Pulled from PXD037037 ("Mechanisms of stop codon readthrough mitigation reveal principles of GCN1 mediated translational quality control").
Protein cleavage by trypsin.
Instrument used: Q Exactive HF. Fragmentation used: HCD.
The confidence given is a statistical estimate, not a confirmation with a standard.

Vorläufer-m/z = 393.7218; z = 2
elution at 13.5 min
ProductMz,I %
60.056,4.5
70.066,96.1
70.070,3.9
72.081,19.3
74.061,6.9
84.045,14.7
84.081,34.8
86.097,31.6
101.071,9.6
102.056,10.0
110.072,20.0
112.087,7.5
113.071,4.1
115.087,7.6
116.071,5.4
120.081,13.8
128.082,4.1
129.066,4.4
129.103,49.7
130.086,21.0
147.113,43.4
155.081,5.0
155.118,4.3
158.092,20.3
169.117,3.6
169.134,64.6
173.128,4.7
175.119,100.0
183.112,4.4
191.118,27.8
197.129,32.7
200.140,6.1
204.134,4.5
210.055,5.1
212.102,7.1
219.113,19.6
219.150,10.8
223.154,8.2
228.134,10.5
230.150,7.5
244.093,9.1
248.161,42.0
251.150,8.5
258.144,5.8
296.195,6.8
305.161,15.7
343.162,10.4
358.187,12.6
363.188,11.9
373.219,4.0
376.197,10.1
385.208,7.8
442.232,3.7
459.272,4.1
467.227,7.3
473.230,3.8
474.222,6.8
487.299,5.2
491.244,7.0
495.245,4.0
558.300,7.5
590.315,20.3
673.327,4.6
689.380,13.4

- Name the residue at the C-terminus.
  Lysine [K].

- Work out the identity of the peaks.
  147.113 is y1; 248.161 is y2; 363.188 is y3; 491.244 is y4; 590.315 is y5; 689.380 is y6; 197.129 is b2; 296.195 is b3; 129.103 is y1-H2O; 130.086 is y1-NH3; 230.150 is y2-H2O; 474.222 is y4-NH3; 169.134 is a2; 385.208 is parent-NH3^2+; 200.140 is internal VQ-CO; 228.134 is internal VQ; 244.093 is internal QD; 343.162 is internal VQD; 442.232 is internal VVQD; 70.066 is imm. P; 72.081 is imm. V; 74.061 is imm. T; 84.045 is imm. Q-NH3; 84.081 is imm. K-NH3; 101.071 is imm. Q

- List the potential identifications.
  #1 PVVQDTK, probability 99%

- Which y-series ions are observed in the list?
  y1, y2, y3, y4, y5 and y6.

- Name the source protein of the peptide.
  Uncharacterized protein (CELE_F53G12.8, O01800, Caenorhabditis elegans), residues 99 to 105.

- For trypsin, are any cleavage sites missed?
  The peptide contains none.